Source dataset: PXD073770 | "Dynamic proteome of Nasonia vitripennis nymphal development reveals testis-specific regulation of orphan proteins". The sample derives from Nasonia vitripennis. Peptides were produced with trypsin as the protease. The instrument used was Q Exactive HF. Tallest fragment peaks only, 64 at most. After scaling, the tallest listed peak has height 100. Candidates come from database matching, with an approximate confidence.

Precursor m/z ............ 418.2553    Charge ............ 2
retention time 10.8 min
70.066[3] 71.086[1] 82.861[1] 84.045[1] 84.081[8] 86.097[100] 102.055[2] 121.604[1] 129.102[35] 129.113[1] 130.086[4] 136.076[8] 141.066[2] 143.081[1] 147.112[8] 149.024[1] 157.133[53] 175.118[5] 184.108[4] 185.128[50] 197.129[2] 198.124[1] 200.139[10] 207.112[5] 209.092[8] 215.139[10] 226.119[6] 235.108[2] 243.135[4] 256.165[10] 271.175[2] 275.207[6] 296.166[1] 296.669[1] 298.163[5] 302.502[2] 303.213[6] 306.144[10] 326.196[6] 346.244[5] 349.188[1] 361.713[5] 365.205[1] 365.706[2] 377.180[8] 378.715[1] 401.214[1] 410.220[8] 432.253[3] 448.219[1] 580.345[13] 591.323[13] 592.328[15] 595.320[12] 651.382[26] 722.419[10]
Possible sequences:
#1 LAAYAAKK (confident, 99%)
Modifications: none; Theoretical neutral mass: 834.4963 Da; Error: -0.3 ppm; Share of listed intensity explained: 75%; Organism: Nasonia vitripennis; Order not fixed by the main ion series: Y4-A5
What each peak is: 147.11: y1, 275.21: y2, 346.24: y3, 580.35: y5, 651.38: y6, 326.20: y6++, 722.42: y7, 361.71: y7++, 185.13: b2, 256.17: b3, 129.10: y1-H2O, 130.09: y1-NH3, 401.21: b4-H2O, 157.13: a2, 143.08: AA internal, 200.14: AK internal, 207.11: AY-CO internal, 235.11: AY internal, 271.18: AAK internal, 306.14: AAY internal, 377.18: AAYA internal, 84.08: imm(K-NH3), 86.10: imm(L/I), 136.08: imm(Y)